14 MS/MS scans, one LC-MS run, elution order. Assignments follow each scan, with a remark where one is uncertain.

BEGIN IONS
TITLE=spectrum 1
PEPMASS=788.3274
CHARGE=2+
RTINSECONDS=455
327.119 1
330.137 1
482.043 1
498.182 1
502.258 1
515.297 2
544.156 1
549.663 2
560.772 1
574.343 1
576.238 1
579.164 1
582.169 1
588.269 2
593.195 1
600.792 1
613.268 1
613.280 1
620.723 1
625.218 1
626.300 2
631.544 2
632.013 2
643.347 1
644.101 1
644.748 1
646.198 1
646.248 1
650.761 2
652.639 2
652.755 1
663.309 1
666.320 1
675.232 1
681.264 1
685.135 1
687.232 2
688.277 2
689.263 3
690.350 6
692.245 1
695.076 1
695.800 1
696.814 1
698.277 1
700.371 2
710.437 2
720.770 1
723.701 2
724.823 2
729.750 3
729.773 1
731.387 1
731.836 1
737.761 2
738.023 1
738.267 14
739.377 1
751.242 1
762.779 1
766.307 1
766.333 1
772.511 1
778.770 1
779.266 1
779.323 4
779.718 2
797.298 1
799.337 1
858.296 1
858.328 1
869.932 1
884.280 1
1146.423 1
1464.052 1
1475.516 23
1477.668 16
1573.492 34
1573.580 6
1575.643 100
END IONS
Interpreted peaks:
y4: 502.258
y6 +PS[Phospho]: 766.307
b6: 643.347
b11^2+: 650.761
precursor-H2O^2+: 779.323
precursor: 1575.643
Top candidate: GEATKRS[Phospho]PS[Phospho]PEEK (confidence 85%) / anything else (confidence 15%)
Molecular formula: C58H100N18O29P2; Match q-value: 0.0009; Source protein: DnaJ homolog subfamily B member 2 (DNAJB2, P25686); Position in protein: 305-317; Stretches of unproven order: G1-R6, P8-S9, P10-E11, E12-K13

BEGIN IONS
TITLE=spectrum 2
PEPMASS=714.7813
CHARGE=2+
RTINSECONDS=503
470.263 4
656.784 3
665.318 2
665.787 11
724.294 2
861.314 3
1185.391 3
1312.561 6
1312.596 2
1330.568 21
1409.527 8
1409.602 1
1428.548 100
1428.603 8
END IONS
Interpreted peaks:
y4: 470.263
y6 +SS[Phospho]: 724.294
b10: 1185.391
b8-H3PO4: 861.314
precursor-H3PO4^2+: 665.787
precursor: 1428.548
Top candidate: GRSEC[Carbamidomethyl]DSS[Phospho]PEPK (confidence 65%) / GRSEC[Carbamidomethyl]DS[Phospho]SPEPK (confidence 25%) / anything else (confidence 10%)
Source protein: Serine/arginine repetitive matrix protein 2 (SRRM2, Q9UQ35); Position in protein: 1476-1487

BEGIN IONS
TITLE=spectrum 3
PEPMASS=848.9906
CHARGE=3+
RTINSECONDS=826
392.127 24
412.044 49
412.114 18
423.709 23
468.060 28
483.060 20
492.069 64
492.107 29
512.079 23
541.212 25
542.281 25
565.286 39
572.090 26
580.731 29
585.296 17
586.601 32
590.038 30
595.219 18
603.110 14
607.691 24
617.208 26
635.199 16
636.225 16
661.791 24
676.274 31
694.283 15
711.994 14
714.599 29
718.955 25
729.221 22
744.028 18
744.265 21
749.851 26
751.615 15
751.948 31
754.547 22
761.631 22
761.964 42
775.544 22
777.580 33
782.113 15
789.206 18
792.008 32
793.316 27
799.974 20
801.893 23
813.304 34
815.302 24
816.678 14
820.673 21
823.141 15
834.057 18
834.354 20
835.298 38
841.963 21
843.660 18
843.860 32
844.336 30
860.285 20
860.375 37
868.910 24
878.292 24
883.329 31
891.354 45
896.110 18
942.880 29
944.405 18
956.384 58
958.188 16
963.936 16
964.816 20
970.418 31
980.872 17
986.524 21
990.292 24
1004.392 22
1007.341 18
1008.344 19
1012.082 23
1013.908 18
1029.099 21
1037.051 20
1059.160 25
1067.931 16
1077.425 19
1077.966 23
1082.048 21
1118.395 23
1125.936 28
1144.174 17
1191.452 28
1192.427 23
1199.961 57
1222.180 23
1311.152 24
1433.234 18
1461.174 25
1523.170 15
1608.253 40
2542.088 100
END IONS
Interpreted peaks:
y3 +DEE: 392.127
y7: 878.292
y8 +E: 1007.341
y10 +GQ: 1192.427
b5: 585.296
b16^2+: 891.354
b19^2+ +ENE: 1077.425
y5-H2O: 617.208
y7-H2O: 860.285
y9-NH3: 1118.395
b18-NH3^2+: 1004.392
b20-H2O^2+: 1125.936
y8 iso1: 1008.344
Top candidate: ADRLEGDRSEGS[Phospho]GQENENEDEE (confidence 65%) / ADRLEGDRS[Phospho]EGSGQENENEDEE (confidence 25%)
Source protein: DDB1- and CUL4-associated factor 6 (DCAF6, Q58WW2); Position in protein: 839-860

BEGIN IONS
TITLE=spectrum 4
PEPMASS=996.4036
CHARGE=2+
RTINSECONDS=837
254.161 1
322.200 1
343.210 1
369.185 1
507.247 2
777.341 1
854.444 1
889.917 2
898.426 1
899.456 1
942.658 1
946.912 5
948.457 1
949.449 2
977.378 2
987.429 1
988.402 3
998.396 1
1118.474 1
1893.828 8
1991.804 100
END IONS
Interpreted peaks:
y3 +PAR: 343.210
y8: 854.444
y10 +PS[Phospho]: 1118.474
b2 +RP: 254.161
b3 +D: 369.185
precursor: 1991.804
Top candidate: RPDHSGGS[Phospho]PS[Phospho]PPTSEPAR (confidence 55%) / RPDHS[Phospho]GGSPS[Phospho]PPTSEPAR (confidence 25%) / anything else (confidence 20%)

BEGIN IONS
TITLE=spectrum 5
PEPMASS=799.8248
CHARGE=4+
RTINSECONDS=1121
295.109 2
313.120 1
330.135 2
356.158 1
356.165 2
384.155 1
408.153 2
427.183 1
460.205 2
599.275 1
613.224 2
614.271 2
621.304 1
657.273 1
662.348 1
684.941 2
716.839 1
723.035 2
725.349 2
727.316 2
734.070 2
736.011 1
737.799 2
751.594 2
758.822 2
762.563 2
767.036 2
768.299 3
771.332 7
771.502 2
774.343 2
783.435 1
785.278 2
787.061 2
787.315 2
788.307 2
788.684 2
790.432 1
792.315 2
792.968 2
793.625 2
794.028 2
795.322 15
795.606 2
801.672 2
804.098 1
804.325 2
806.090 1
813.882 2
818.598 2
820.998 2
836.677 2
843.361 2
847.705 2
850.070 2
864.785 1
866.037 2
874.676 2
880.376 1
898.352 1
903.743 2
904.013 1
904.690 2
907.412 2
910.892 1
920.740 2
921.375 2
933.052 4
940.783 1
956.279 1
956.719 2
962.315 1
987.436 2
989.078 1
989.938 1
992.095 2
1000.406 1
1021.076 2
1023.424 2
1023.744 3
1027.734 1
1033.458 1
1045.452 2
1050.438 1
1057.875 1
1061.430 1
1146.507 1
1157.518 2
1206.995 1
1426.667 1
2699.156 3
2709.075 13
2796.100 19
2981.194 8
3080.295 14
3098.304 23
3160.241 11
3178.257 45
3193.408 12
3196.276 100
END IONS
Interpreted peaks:
y5: 657.273
y15^2+: 921.375
y17^2+ +EE: 1050.438
y23: 2796.100
y25 +NA: 2981.194
y26^3+ +S: 1023.424
b3 +QSN: 330.135
b3-NH3: 313.120
b4-NH3: 384.155
b8-H3PO4: 771.332
precursor-H2O^4+: 795.322
precursor: 3196.276
Top candidate: QSNAS[Phospho]SDVEVEEKETSVS[Phospho]KEDTDHEEK (confidence 20%) / QSNAS[Phospho]SDVEVEEKETS[Phospho]VSKEDTDHEEK (confidence 15%) / QSNASS[Phospho]DVEVEEKETSVS[Phospho]KEDTDHEEK (confidence 10%) / QSNAS[Phospho]SDVEVEEKETSVSKEDT[Phospho]DHEEK (confidence 10%) / anything else (confidence 45%)

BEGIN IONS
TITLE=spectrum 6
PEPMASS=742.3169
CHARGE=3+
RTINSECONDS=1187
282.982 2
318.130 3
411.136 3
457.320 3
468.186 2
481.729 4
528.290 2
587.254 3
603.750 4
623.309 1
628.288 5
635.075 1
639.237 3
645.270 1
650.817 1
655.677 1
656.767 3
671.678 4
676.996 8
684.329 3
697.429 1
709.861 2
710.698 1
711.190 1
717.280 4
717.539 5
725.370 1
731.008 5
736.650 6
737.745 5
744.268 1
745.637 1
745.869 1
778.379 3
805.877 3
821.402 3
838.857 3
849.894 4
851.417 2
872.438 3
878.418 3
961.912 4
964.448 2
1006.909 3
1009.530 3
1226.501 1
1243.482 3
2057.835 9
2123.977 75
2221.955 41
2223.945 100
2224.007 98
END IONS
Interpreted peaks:
y9^2+: 481.729
y16^2+: 821.402
y17^2+ +G: 849.894
y18^2+ +G: 878.418
y19^2+ +S[Phospho]: 961.912
b13^2+: 603.750
precursor-NH3^3+: 736.650
Top candidate: SGTGS[Phospho]GGSTPHISGPGPGRPSS[Phospho]K (confidence 25%) / SGTGS[Phospho]GGSTPHISGPGPGRPS[Phospho]SK (confidence 25%) / S[Phospho]GTGSGGSTPHISGPGPGRPSS[Phospho]K (confidence 15%) / S[Phospho]GTGSGGSTPHISGPGPGRPS[Phospho]SK (confidence 15%) / anything else (confidence 20%)

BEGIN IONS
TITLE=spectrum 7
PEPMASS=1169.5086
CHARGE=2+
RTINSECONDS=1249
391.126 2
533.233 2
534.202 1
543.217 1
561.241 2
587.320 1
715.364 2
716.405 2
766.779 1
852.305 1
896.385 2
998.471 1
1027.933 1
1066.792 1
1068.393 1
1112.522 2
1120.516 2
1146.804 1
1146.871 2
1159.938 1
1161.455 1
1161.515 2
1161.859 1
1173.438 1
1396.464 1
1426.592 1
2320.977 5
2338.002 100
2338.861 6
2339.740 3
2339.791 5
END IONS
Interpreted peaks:
y5: 587.320
y7 +AG: 715.364
b3 +NEM[Oxidation]: 391.126
b5 +GI: 561.241
b5-H2O: 543.217
b8-H2O: 896.385
precursor-H3PO4^2+: 1120.516
precursor: 2338.002
Top candidate: NEM[Oxidation]GIPQQTTS[Phospho]PENAGPQNTK (confidence 45%) / NEM[Oxidation]GIPQQTT[Phospho]SPENAGPQNTK (confidence 10%) / NEM[Oxidation]GIPQQT[Phospho]TSPENAGPQNTK (confidence 5%) / anything else (confidence 40%)

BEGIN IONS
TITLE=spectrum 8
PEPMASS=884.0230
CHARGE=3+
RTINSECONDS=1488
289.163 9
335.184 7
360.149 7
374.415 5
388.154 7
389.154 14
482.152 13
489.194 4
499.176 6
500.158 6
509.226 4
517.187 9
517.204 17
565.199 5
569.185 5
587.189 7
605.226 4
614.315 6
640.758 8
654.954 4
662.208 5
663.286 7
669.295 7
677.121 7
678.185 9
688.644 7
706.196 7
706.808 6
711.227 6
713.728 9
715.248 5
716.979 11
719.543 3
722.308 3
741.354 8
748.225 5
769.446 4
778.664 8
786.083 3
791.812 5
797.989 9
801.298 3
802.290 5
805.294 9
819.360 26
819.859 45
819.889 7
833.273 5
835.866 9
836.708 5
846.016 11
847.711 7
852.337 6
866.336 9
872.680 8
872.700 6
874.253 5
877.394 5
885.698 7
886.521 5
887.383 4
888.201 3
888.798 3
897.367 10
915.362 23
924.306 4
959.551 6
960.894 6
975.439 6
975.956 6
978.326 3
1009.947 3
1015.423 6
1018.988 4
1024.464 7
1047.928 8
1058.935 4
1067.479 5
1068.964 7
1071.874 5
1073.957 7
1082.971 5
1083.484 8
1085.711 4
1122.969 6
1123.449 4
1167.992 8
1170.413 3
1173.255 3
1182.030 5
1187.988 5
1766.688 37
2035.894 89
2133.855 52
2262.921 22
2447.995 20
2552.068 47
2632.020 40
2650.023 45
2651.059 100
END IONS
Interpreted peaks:
y2 +NR: 289.163
y13^2+: 819.360
y17: 2133.855
y18 +E: 2262.921
y20 +GQ: 2447.995
b5: 517.187
y16-NH3^2+: 1015.423
y17-H3PO4: 2035.894
y17-NH3^2+: 1058.935
y18-H3PO4^2+: 1082.971
y18-H2O^2+: 1122.969
y18-NH3^2+: 1123.449
b5-H2O: 499.176
b5-NH3: 500.158
b6-NH3: 587.189
b7-H2O: 715.248
b8-H3PO4: 802.290
b9-H3PO4: 915.362
a5: 489.194
y13^2+ iso1: 819.859
Top candidate: DSGQESES[Phospho]IPEYTAEEEREDNR (confidence 80%) / DSGQES[Phospho]ESIPEYTAEEEREDNR (confidence 10%)
Source protein: Protein prune homolog 2 (PRUNE2, Q8WUY3); Position in protein: 2859-2880

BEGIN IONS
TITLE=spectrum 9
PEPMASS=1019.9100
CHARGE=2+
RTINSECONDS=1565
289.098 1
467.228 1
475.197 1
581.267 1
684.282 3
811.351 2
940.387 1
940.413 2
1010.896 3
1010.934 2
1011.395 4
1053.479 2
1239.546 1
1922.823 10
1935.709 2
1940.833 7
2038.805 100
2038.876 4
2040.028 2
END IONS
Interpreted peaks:
y3 +YER: 467.228
y4 +N: 581.267
y6 +TE: 811.351
y7 +E: 940.413
y8 +L: 1053.479
y10 +GE: 1239.546
b2 +C[Carbamidomethyl]Q: 289.098
b4 +SV: 475.197
precursor-H2O^2+: 1010.896
precursor-NH3^2+: 1011.395
precursor: 2038.805
Top candidate: C[Carbamidomethyl]QSVSS[Phospho]AGELETENYER (confidence 45%) / C[Carbamidomethyl]QSVS[Phospho]SAGELETENYER (confidence 40%)
Source protein: Trimethylguanosine synthase (TGS1, Q96RS0); Position in protein: 573-589

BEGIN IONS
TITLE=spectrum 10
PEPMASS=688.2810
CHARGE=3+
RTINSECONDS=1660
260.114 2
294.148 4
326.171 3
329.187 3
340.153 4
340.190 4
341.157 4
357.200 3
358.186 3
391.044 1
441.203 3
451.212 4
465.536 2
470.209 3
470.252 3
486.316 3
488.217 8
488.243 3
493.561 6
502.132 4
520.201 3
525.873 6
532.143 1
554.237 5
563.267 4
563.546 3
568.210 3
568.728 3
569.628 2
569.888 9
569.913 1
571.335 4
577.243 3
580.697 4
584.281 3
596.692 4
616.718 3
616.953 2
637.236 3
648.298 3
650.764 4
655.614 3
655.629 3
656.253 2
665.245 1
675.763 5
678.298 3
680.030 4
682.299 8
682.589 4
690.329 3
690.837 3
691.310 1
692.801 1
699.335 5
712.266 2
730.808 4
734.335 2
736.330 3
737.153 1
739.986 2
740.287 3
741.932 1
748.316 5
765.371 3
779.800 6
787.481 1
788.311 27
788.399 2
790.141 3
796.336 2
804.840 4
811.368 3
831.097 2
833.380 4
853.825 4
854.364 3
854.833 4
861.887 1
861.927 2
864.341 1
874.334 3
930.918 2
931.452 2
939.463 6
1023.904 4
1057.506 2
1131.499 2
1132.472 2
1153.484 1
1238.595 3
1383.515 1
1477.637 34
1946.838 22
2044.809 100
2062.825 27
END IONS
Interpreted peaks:
y4: 488.243
y6 +GS[Phospho]: 712.266
y9^2+ +KQS[Phospho]: 568.210
y13^2+: 788.311
y14^2+ +M: 853.825
b4: 488.217
y5-H2O: 637.236
y10-H2O^2+: 616.718
y13-H3PO4: 1477.637
y13-NH3^2+: 779.800
y14-H3PO4^2+: 804.840
b3-NH3: 340.153
b4-H2O: 470.209
a3: 329.187
precursor-H3PO4^3+: 655.614
precursor: 2062.825
internal PEV: 326.171
Top candidate: QDIMPEVDKQS[Phospho]GS[Phospho]PESR (confidence 80%) / QDIMPEVDKQS[Phospho]GSPES[Phospho]R (confidence 5%) / anything else (confidence 15%)
Source protein: Nuclear receptor coactivator 7 (NCOA7, Q8NI08); Position in protein: 490-506

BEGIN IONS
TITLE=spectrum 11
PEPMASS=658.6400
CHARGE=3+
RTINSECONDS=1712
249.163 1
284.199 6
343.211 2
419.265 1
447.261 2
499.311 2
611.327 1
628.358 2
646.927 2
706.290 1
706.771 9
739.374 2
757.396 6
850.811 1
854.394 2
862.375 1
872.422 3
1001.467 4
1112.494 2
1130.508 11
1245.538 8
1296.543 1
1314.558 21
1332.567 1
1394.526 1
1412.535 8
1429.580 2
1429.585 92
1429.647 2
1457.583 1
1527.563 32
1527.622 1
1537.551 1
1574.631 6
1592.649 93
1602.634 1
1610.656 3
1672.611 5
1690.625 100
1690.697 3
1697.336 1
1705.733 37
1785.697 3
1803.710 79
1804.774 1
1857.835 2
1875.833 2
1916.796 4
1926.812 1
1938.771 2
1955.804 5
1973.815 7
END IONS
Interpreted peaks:
y16: 1690.697
b3 +AVL: 284.199
b10: 1001.467
b11 +E: 1130.508
b11-H2O: 1112.494
Top candidate: AVLDVSEEGTEAT[Phospho]AATTTK (confidence 20%) / AVLDVSEEGTEATAAT[Phospho]TTK (confidence 15%) / AVLDVSEEGTEATAATT[Phospho]TK (confidence 10%) / AVLDVSEEGTEATAATTT[Phospho]K (confidence 10%) / anything else (confidence 45%)

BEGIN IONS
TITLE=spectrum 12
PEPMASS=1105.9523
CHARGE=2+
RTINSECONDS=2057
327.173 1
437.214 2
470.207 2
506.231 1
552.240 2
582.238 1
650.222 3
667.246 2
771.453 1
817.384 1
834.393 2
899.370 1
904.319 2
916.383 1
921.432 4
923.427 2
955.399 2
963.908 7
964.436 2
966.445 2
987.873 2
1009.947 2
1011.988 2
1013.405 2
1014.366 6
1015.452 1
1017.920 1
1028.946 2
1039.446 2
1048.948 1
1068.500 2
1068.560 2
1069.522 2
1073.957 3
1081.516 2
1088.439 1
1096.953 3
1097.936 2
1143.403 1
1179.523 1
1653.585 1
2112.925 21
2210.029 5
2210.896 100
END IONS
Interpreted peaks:
y4: 506.231
y7 +SLQ: 834.393
y8 +S: 921.432
y9 +F: 1068.500
b6: 667.246
b9 +SEM: 1014.366
b10 +E: 1143.403
y7-NH3: 817.384
y10-H2O: 1179.523
y17-H3PO4^2+: 963.908
b4-H3PO4: 327.173
b6-NH3: 650.222
b9-H3PO4: 916.383
precursor-CH4SO^2+: 1073.957
precursor-H2O^2+: 1096.953
precursor: 2210.896
Top candidate: SVAS[Phospho]NQSEMEFSSLQDM[Oxidation]PK (confidence 80%) / S[Phospho]VASNQSEMEFSSLQDM[Oxidation]PK (confidence 10%)
Source protein: Cell cycle and apoptosis regulator protein 2 (CCAR2, Q8N163); Position in protein: 675-693

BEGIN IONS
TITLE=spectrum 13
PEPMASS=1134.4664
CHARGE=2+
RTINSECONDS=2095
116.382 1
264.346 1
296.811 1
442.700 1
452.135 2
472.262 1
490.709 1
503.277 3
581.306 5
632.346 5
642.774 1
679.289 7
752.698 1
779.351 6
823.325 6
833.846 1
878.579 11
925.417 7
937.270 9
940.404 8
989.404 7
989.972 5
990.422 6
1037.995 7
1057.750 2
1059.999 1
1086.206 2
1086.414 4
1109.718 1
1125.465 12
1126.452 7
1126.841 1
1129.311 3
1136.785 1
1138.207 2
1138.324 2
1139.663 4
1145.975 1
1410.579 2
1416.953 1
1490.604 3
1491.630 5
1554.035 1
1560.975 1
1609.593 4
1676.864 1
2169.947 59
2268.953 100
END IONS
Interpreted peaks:
y5: 679.289
y7 +FV: 925.417
b13: 1490.604
y5-H3PO4: 581.306
y12-NH3: 1410.579
y17-NH3^2+: 940.404
b7-H2O: 823.325
precursor-H2O^2+: 1125.465
Top candidate: Y[Phospho]QPLASTASDNDFVT[Phospho]PEPR (confidence 20%) / YQPLAS[Phospho]TASDNDFVT[Phospho]PEPR (confidence 15%) / YQPLASTAS[Phospho]DNDFVT[Phospho]PEPR (confidence 15%) / YQPLAST[Phospho]ASDNDFVT[Phospho]PEPR (confidence 10%) / anything else (confidence 40%)

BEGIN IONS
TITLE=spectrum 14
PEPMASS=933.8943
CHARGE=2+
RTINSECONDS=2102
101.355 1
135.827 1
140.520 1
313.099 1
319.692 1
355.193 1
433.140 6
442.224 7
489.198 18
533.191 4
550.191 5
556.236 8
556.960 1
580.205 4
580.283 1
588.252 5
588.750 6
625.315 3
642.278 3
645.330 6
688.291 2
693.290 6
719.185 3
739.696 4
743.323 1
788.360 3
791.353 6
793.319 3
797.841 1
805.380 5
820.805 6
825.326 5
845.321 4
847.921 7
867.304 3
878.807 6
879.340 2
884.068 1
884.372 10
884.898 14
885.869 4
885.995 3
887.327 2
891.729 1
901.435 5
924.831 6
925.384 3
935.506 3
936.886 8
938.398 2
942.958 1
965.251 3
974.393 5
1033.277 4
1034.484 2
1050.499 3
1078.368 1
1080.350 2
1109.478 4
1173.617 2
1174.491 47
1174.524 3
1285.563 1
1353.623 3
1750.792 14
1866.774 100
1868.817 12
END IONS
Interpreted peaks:
y5: 625.315
y7 +SS[Phospho]: 879.340
y10 +PPT: 1174.491
y13^2+ +C[Carbamidomethyl]FL: 797.841
b3 +[Acetyl]-TEC[Carbamidomethyl]: 433.140
b4 +F: 580.205
b5 +L: 693.290
precursor-H3PO4^2+: 884.898
precursor-NH3^2+: 925.384
precursor: 1866.774
internal PPTSS[Phospho]: 550.191
Top candidate: [Acetyl]-TEC[Carbamidomethyl]FLPPTSS[Phospho]PSEHR (confidence 60%) / [Acetyl]-TEC[Carbamidomethyl]FLPPTS[Phospho]SPSEHR (confidence 25%) / anything else (confidence 15%)
Source protein: RalA-binding protein 1 (RALBP1, Q15311); Position in protein: 2-16

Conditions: Source species: Homo sapiens. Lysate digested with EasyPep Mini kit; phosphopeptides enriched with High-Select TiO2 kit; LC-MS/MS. The sample: strain: HEK293T; material: cell lysate; extract: TiO2 phosphopeptide enrichment; genotype: GFP only (control). Enzymatic digestion was performed using trypsin.